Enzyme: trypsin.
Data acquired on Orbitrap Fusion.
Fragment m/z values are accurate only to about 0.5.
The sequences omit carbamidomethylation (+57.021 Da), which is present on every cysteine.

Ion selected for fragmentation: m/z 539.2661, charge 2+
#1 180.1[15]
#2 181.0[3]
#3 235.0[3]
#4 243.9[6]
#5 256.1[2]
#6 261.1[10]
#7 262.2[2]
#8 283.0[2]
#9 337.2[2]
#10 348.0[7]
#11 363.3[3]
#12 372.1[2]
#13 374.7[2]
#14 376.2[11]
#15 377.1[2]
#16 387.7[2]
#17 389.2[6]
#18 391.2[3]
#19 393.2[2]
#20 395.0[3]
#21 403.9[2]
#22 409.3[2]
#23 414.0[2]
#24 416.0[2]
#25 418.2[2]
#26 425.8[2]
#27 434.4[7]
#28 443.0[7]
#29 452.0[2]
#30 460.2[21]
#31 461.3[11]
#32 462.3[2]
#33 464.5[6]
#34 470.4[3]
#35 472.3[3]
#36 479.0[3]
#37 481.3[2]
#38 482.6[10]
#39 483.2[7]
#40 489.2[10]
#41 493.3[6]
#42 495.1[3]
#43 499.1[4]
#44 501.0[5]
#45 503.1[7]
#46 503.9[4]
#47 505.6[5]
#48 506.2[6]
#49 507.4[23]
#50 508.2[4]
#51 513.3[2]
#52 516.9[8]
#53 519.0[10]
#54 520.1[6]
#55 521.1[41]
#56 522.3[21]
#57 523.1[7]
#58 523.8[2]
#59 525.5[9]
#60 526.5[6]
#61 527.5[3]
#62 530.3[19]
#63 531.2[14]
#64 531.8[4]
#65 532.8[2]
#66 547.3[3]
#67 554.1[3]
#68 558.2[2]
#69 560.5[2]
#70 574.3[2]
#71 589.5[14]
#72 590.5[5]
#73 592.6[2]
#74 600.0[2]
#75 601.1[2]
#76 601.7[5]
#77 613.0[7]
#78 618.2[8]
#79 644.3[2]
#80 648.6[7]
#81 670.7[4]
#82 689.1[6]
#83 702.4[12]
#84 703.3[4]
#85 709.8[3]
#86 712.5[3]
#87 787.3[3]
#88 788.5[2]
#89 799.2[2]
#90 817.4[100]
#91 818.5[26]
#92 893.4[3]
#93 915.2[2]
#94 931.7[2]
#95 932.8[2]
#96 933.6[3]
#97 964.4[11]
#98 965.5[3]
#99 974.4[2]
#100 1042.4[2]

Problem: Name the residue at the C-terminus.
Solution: Lysine [K].

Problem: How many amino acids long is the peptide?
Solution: It has 9 residues.

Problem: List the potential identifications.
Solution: {"IM[Oxidation]DLEAQNK": "99%"}

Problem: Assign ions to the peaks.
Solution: 389.2: y3 +QNK | 460.2: y4 +A | 702.4: y6 +LE | 817.4: y7 +D | 964.4: y8 +M[Oxidation] | 482.6: y8++ | 376.2: b3 +IM[Oxidation]D | 489.2: b4 +L | 618.2: b5 +E | 372.1: y3-NH3 | 261.1: b2 or y2 | 530.3: p-H2O++ | 377.1: b3 13C | 703.3: y6 13C | 818.5: y7 13C | 965.5: y8 13C

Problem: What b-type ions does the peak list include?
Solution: b3, b4 and b5.

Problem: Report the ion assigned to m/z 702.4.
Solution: Peak at m/z 702.4, assigned y6: the last 6 residues (LEAQNK), charge 1+.